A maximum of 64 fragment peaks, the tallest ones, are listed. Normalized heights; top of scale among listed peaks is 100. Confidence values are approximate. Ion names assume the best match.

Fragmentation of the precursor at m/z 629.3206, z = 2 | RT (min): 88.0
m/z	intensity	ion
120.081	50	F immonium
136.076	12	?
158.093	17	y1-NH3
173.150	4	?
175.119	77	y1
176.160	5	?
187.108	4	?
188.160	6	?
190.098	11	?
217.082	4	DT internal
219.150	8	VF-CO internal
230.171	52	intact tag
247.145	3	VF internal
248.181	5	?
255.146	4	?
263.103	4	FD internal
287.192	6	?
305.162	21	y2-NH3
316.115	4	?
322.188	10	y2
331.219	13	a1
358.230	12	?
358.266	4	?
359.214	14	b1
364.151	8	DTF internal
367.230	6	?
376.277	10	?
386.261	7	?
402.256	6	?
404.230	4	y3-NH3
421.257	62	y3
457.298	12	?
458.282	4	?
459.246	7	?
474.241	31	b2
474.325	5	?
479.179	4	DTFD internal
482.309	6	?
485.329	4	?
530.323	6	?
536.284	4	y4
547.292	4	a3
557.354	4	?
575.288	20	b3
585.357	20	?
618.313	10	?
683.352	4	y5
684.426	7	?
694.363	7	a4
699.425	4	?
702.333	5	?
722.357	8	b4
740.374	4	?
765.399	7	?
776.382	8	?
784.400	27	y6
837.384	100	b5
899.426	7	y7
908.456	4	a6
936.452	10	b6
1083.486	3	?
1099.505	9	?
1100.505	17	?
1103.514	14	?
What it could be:
#1 (+229.16)-EDTFDVFR	0.99
PTMs: a TMT 6/10/11-plex tag on the N-terminus | Theoretical neutral mass: 1256.6240 Da | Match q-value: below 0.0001 | From protein: SURP and G-patch domain-containing protein 2 (Sugp2, Q8CH09) | Residues: 1046-1053 | Protein's organism: Mus musculus

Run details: Biological source: Mus musculus. The sample: material: spinal cord, Triton X-100 insoluble fraction; extract: 0.5% Triton X-100 insoluble fraction. Proteins were digested with trypsin. MS used: Orbitrap Fusion Lumos.